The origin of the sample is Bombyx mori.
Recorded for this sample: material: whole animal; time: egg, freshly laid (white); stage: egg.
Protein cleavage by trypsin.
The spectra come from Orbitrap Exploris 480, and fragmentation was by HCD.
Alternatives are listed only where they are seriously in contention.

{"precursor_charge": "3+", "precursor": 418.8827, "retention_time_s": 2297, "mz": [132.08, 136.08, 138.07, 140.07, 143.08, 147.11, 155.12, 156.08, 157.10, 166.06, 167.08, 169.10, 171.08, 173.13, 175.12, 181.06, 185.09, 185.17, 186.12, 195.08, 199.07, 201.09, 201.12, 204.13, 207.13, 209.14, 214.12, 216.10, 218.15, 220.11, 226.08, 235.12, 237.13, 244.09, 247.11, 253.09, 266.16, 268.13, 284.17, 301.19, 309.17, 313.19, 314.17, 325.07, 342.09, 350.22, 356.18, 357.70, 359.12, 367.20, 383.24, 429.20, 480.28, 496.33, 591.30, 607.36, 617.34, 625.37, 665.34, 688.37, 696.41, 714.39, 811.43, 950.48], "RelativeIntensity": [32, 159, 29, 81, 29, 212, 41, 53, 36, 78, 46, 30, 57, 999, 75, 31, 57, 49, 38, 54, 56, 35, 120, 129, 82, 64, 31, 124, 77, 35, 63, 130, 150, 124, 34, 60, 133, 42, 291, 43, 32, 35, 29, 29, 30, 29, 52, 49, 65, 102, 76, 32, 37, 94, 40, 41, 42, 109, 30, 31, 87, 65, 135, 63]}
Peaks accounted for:
173.13: a(2)
284.17: y(2)
147.11: y(1)
237.13: int. VH
811.43: y(7)
266.16: y(2)-18
244.09: int. NE
216.10: int. NE-28
201.12: b(2)
625.37: y(5)
496.33: y(4)
696.41: y(6)
383.24: y(3)
209.14: int. VH-28
226.08: int. NE-18
607.36: y(5)-18
186.12: int. VN-28
201.09: int. AE
313.19: y(5)^2
429.20: int. DAEL
214.12: int. VN
350.22: int. LVH
Interpretation: TVNEDAELVHK
Reliability: 99%
Chemical formula: C53H87N15O20
Share of listed intensity explained: 57%
Protein match: Protein-lysine N-trimethyltransferase SMYD5 (101736384, A0A8R1WE22)
Protein positions: 176-186
Taxon: Bombyx mori